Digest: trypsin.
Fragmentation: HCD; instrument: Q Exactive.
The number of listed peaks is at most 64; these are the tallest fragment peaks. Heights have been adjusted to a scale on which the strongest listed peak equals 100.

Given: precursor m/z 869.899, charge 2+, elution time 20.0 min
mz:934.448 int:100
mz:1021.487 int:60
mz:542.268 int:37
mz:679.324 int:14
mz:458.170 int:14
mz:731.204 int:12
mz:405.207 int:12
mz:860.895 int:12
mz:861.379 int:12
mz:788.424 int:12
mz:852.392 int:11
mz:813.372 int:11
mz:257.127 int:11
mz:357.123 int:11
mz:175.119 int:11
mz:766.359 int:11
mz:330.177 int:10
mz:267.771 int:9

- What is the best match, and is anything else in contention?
  [Acetyl]-MNSTK[GG]SPASHHTER, 0.99

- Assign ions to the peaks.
    175.119 y1
  330.177 int. K[GG]S
  357.123 b3-H2O
  405.207 y3
  458.170 b4-H2O
  542.268 y4
  679.324 y5
  766.359 y6
  860.895 prec-H2O++
  861.379 prec-NH3++
  934.448 y8
  1021.487 y9

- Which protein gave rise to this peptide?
  C-type lectin domain family 4 member E (Clec4e, Q9R0Q8), residues 1 to 14.

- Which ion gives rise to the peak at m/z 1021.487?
  m/z 1021.487 is identified as y9, representing the last 9 residues (SPASHHTER), charge 1+.